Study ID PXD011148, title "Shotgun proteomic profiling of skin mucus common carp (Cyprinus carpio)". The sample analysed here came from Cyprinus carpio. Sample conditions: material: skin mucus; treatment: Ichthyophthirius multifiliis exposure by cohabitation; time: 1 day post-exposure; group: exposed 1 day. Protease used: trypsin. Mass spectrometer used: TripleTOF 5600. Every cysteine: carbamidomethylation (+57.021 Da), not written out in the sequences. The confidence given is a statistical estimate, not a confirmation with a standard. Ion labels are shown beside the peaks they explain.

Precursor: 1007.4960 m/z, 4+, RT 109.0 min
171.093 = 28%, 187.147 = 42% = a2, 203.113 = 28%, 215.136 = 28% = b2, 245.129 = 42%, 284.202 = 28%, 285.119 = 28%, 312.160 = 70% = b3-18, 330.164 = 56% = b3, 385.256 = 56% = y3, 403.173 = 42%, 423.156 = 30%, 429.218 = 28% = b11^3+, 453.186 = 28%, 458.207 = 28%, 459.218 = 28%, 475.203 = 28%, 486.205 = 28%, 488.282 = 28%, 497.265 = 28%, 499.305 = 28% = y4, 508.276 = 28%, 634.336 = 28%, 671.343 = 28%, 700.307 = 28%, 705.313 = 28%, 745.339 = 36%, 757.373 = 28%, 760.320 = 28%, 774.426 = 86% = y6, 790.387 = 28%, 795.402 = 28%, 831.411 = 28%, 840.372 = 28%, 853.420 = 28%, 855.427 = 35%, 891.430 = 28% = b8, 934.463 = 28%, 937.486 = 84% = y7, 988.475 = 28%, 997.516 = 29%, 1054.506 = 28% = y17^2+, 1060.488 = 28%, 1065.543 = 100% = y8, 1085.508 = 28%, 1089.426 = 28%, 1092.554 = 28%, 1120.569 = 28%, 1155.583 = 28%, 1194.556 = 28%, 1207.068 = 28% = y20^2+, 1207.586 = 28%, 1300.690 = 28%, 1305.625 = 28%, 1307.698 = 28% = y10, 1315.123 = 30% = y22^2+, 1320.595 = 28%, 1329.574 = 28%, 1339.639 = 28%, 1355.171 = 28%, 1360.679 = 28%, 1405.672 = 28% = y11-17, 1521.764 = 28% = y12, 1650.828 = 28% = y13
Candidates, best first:
- TLDTLEAFKEHISEFTGEAEKEVDLEQYFQNPLR: 0.90
Modified residues: none | Chemical formula: C180H272N44O61 | Precursor error: +0.4 ppm | Cleavages seen: 15 of 33 | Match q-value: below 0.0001 | Order taken from the database: T1-L2, T4-F8, K9-H11, S13-E14, F15-G17, E18-K21, V23-D24, L25-E26, F29-Q30, P32-R34